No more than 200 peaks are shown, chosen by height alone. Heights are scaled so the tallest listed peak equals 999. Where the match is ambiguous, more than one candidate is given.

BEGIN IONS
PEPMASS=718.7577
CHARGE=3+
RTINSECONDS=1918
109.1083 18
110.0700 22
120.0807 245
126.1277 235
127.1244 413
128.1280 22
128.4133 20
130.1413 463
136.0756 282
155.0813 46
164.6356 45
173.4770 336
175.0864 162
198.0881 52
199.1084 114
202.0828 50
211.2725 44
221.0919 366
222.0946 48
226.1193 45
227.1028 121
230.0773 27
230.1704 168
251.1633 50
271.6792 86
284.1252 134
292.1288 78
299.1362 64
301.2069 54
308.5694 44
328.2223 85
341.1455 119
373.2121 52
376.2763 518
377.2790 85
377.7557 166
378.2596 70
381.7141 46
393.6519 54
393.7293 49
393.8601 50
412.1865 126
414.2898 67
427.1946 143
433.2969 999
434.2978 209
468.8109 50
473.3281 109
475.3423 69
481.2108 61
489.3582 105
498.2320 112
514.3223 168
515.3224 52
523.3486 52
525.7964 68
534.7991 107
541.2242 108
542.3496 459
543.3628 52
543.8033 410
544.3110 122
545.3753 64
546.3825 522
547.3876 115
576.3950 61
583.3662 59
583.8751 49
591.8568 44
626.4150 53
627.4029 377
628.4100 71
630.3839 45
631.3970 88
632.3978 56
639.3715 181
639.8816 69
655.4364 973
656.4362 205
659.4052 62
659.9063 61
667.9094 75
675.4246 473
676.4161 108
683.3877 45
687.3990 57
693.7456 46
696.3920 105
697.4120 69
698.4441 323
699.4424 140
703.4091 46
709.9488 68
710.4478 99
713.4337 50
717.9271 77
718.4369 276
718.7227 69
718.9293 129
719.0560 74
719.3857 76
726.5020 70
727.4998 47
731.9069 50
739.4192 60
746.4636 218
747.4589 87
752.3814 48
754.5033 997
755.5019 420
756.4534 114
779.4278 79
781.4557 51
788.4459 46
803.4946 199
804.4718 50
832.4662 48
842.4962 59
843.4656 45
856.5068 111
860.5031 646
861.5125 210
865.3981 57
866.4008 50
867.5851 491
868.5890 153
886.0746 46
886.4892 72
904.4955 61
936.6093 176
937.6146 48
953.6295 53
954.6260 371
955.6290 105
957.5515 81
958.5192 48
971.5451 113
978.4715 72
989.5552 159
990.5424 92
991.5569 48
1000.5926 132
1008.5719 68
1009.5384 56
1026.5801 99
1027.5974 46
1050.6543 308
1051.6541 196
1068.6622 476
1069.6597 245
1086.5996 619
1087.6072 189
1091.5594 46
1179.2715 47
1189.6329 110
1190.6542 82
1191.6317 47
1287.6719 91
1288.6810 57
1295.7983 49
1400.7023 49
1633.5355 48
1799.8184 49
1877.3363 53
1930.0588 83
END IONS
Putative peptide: [+229.1629]-ALQLVLSNPEGGAELGK[+229.1629]
Reliability: 99%
Monoisotopic mass: 2153.2462 Da; Intensity explained: 58%; Backbone bonds with an ion: 15 of 16; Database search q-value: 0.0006; Protein match: Calx-beta domain-containing protein (CHLRE_11g479600v5, A0A2K3D8M1); Observed mass: 2153.251 Da
Annotated peaks:
mz,ion
433.2969,y2
754.5033,b5
655.4364,b4
860.5031,y7
1086.5996,y9
546.3825,y3
376.2763,y1
867.5851,b6
1068.6622,b8
675.4246,y4
130.1413,reporter
542.3496,b3
755.5019,b5+i
127.1244,reporter
543.8033,y9^2
954.6260,b7
1050.6543,b8-H2O
1069.6597,b8+i
126.1277,reporter
746.4636,y5
861.5125,y7+i
434.2978,y2+i
656.4362,b4+i
1051.6541,b8-H2O+i
1087.6072,y9+i
936.6093,b7-H2O
230.1704,whole tag
989.5552,y8
868.5890,b6+i
284.1252,int. PEG
227.1028,int. PE
341.1455,int. NPE
547.3876,y3+i
199.1084,int. PE-CO
971.5451,y8-H2O
541.2242,int. PEGGAE
534.7991,y9-H2O^2
955.6290,b7+i
1287.6719,y11
377.2790,y1+i
414.2898,b2
299.1362,int. SNP
842.4962,y7-H2O
1288.6810,y11+i
301.2069,b1
202.0828,int. SN
393.7293,y6-NH3^2
937.6146,b7-H2O+i
128.1280,reporter

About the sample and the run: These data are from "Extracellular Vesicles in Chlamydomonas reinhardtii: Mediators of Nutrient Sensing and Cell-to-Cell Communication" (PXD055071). Sample organism: Chlamydomonas reinhardtii. The sample: material: extracellular vesicles from culture medium. Proteins were subjected to digestion with trypsin. These are HCD spectra acquired on Orbitrap Fusion.